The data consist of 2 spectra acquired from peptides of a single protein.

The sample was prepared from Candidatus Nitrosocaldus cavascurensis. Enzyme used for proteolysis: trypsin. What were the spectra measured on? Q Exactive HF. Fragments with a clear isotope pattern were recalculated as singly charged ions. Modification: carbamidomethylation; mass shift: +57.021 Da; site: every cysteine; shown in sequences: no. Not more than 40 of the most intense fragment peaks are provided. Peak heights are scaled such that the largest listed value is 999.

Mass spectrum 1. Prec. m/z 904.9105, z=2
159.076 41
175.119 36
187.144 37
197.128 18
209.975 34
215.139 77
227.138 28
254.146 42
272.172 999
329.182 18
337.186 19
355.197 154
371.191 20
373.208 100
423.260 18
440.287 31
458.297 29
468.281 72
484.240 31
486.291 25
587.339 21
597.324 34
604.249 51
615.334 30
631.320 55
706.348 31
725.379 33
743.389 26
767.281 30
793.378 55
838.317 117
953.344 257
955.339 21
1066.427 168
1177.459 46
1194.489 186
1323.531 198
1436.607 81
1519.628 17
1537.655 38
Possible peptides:
1. TGLTLEQIDAM[Dioxidation]GCDPR, probable
Marked peaks:
159.076  b2
175.119  y1
187.144  int(LT-CO)
197.128  int(LT-H2O)
215.139  int(LT)
254.146  b3-H2O
272.172  y2
355.197  b4-H2O
371.191  int(LEQ)
373.208  b4
458.297  a5
468.281  b5-H2O
486.291  b5
587.339  a6
597.324  b6-H2O
604.249  y5
615.334  b6
725.379  b7-H2O
743.389  b7
767.281  y6
838.317  y7
953.344  y8
1066.427  y9
1177.459  y10-NH3
1194.489  y10
1323.531  y11
1436.607  y12
1519.628  b14-H2O
1537.655  b14

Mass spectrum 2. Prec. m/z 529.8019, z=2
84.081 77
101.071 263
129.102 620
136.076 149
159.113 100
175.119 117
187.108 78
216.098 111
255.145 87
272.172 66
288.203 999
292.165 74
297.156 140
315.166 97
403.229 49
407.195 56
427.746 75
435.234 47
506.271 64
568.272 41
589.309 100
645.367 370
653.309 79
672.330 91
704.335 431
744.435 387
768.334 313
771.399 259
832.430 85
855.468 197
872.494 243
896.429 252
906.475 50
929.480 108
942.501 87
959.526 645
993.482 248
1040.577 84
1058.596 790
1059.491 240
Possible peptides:
1. VSQVNKDLR, confident
Marked peaks:
84.081  K-NH3 immonium
101.071  Q immonium
159.113  a2
175.119  y1
187.108  b2
216.098  int(SQ)
288.203  y2
297.156  b3-H2O
315.166  b3
403.229  y3
427.746  y7-H2O++
645.367  y5
744.435  y6
771.399  b7
855.468  y7-NH3
872.494  y7
942.501  y8-NH3
959.526  y8
1058.596  p

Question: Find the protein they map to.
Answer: Ammonia monooxygenase subunit B (amoB, A0A2I7UGI0).

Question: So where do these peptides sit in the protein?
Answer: TGLTLEQIDAMGCDPR (64-79), VSQVNKDLR (91-99).

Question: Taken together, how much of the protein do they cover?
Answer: 25 of the 209 residues, or 12%.